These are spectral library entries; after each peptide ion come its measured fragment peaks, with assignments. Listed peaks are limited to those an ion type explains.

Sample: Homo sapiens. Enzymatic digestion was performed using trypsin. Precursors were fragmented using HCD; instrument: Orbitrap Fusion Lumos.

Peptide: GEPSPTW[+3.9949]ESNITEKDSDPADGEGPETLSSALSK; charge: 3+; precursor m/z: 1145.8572
129.102 126 y1-H2O
157.097 236 internal PS-CO
159.077 213 a2
185.092 684 internal PS
187.072 239 b2
199.108 117 internal PT
234.145 347 y2
244.130 628 internal KD
284.125 337 b3
347.230 204 y3
371.157 206 b4
383.193 136 internal PSPT
389.184 125 internal PTW[+3.9949]
418.268 121 y4
470.190 165 internal PADGE
505.300 185 y5
518.226 141 internal PTW[+3.9949]E
592.333 314 y6
702.310 146 internal PSPTW[+3.9949]E
705.419 175 y7
770.881 122 y16-H2O++
779.887 885 y16++
806.463 189 y8
939.408 110 b17++
987.935 278 b18++
1002.479 192 y20++
1032.560 531 y10
1080.968 199 b20++
1083.839 943 y31+++
1089.582 984 y11
1117.522 256 y22++
1140.194 107 prec-NH3+++
1218.622 115 y12
1274.600 242 y25++
1275.104 526 y25++ iso1
1275.641 999 y13
1339.125 166 y26++
1390.675 239 y14
1434.151 129 y27++
1533.212 394 y29++
1558.765 716 y16
1576.731 121 y30++
1625.250 126 y31++
Probability correct: 90%